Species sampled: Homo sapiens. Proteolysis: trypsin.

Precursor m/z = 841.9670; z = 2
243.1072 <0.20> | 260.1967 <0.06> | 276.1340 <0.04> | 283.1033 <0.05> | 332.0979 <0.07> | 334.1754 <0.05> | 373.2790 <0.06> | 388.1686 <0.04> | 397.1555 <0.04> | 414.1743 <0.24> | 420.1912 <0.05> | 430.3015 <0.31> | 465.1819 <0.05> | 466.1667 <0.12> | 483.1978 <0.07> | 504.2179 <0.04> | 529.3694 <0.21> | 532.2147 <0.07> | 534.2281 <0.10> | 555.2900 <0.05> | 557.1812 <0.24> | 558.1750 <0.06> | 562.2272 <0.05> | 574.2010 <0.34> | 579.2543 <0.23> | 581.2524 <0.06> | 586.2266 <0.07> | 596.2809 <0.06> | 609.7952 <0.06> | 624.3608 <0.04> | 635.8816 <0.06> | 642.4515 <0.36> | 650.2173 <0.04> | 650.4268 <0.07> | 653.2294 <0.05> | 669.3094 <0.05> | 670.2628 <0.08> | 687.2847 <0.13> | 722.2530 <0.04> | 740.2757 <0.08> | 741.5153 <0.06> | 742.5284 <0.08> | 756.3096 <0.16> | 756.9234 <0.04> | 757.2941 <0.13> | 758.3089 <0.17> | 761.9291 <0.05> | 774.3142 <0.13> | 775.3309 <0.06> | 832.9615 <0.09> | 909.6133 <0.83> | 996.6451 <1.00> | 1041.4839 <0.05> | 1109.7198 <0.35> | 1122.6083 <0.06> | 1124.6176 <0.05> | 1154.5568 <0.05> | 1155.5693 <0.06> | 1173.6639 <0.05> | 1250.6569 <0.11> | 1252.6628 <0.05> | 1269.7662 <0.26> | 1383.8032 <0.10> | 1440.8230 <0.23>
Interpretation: [Carbamidomethyl]-NAGNC[Carbamidomethyl]LSPAVIVGLLK
P(correct): 0.55
Measured neutral mass: 1681.919 Da
Annotated peaks: 243.1072 [b2] | 260.1967 [y2] | 283.1033 [b3-NH3] | 373.2790 [y3] | 414.1743 [b4] | 430.3015 [y4] | 529.3694 [y5] | 557.1812 [b5-NH3] | 574.2010 [b5] | 642.4515 [y6] | 670.2628 [b6-NH3] | 687.2847 [b6] | 741.5153 [y7] | 756.3096 [b7-H2O] | 757.2941 [b7-NH3] | 774.3142 [b7] | 832.9615 [precursor-H2O++] | 909.6133 [y9] | 996.6451 [y10] | 1041.4839 [b10] | 1109.7198 [y11] | 1154.5568 [b11] | 1155.5693 [b11 isotope] | 1269.7662 [y12] | 1383.8032 [y13] | 1440.8230 [y14]